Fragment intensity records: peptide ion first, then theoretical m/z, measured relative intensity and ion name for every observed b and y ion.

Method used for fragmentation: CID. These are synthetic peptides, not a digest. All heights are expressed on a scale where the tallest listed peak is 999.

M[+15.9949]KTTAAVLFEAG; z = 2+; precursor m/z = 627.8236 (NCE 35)
276.138 50 b2
360.191 20 b7^2
377.185 10 b3
416.733 60 b8^2
423.187 120 y4
478.233 30 b4
536.271 430 y5
549.270 60 b5
554.306 60 y11^2
554.789 999 b10^2
590.308 949 b11^2
620.307 60 b6
635.340 20 y6
706.377 50 y7
719.376 569 b7
777.414 20 y8
832.460 490 b8
878.462 20 y9
979.528 230 b9
1108.571 70 b10

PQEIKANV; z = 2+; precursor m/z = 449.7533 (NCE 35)
226.119 559 b2
232.129 60 y2
303.166 50 y3
334.192 20 b6^2
355.161 270 b3
391.214 130 b7^2
401.227 90 y7^2
431.261 190 y4
468.245 320 b4
544.345 310 y5
596.340 80 b5
667.377 90 b6
673.388 999 y6
781.420 50 b7
801.446 160 y7

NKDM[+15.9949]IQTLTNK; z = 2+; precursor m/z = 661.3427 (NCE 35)
243.145 162 b2
261.156 135 y2
358.172 189 b3
362.203 324 y3
475.287 162 y4
505.208 108 b4
576.335 405 y5
604.321 324 y10^2
618.292 243 b5
704.394 378 y6
746.350 162 b6
817.478 243 y7
847.398 108 b7
960.482 324 b8
964.513 432 y8
1061.530 216 b9
1079.540 999 y9
1175.573 108 b10

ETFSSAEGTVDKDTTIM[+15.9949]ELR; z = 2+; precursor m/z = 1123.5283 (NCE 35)
564.281 77 y4
747.877 230 y13^2
778.413 154 y6
847.917 154 y15^2
879.460 615 y7
910.379 77 b9
934.949 230 y17^2
994.487 384 y8
1008.483 307 y18^2
1009.447 154 b10
1036.472 154 b19^2
1059.007 999 y19^2
1237.609 461 y10
1336.678 230 y11
1367.596 384 b13
1437.725 384 y12
1494.747 615 y13
1623.789 77 y14

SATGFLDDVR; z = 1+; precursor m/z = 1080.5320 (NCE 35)
389.214 999 y3
464.214 60 b5
504.241 120 y4
577.298 90 b6
617.325 100 y5
692.325 90 b7
764.394 160 y6
807.352 170 b8
821.415 450 y7
906.420 160 b9
922.463 559 y8
993.500 90 y9

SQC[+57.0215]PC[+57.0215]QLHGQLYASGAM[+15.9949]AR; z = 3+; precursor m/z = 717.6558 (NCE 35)
216.098 40 b2
376.129 100 b3
464.229 20 y4
521.250 70 y5
598.750 20 b10^2
608.282 110 y6
633.212 10 b5
639.306 50 y12^2
655.292 50 b11^2
679.319 110 y7
695.848 50 y13^2
736.824 40 b12^2
759.878 20 y14^2
772.343 80 b13^2
815.859 60 b14^2
839.893 30 y15^2
842.383 120 y8
844.369 20 b15^2
874.355 10 b7
879.888 40 b16^2
888.419 999 y16^2
955.467 30 y9
968.435 749 y17^2

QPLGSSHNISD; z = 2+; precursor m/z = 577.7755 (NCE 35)
221.077 999 y2
448.204 91 y4
465.220 182 y9^2
467.741 636 b9^2
511.257 363 b10^2
672.295 182 y6
816.348 272 y8
934.474 91 b9